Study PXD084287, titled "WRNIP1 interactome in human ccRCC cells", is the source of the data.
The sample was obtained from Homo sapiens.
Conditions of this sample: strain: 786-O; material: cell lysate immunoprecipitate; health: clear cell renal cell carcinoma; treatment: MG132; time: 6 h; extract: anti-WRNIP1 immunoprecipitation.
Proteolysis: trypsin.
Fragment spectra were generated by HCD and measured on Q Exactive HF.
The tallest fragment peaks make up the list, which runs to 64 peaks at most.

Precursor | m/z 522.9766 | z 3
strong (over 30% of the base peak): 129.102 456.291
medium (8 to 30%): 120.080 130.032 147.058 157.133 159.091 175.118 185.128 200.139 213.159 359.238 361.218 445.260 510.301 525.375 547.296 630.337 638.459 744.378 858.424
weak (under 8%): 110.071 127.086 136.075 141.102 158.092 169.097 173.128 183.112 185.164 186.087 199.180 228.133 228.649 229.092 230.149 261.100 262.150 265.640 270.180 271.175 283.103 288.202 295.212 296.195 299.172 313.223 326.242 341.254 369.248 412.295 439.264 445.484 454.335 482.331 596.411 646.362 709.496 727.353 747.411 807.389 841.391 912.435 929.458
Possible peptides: {"AKLVILANNC(pam)PALR": "90%"}
PTMs: propionamide on C10 | Calculated monoisotopic mass: 1565.9076 Da | Precursor mass error: +0.3 ppm | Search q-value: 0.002 | Source protein: Large ribosomal subunit protein eL30 (RPL30, P62888) | Residues: 43-56 | Measured neutral mass: 1565.908 Da | Residues the ladder does not order: A1-K2
Annotated peaks:
| m/z | ion |
|---|---|
| 456.29 | y4 |
| 175.12 | y1 |
| 200.14 | b2 |
| 630.34 | y5 |
| 157.13 | int. LA-CO |
| 525.38 | b5 |
| 744.38 | y6 |
| 359.24 | y3 |
| 213.16 | int. LV |
| 185.13 | int. LA |
| 858.42 | y7 |
| 638.46 | b6 |
| 439.26 | y4-NH3 |
| 228.65 | y4 2+ |
| 183.11 | b2-NH3 |
| 288.20 | y2 |
| 326.24 | int. LVI |
| 412.30 | b4 |
| 169.10 | int. PA |
| 185.16 | int. LV-CO |
| 313.22 | b3 |
| 841.39 | y7-NH3 |
| 299.17 | int. LAN |
| 141.10 | int. PA-CO |
| 295.21 | b3-H2O |
| 912.44 | y8-NH3 |
| 929.46 | y8 |
| 271.18 | y2-NH3 |
| 158.09 | y1-NH3 |
| 229.09 | int. NN |
| 186.09 | int. AN |
| 727.35 | y6-NH3 |
| 296.20 | b3-NH3 |
| 709.50 | b7 |
| 454.34 | int. KLVI |
| 341.25 | int. KLV |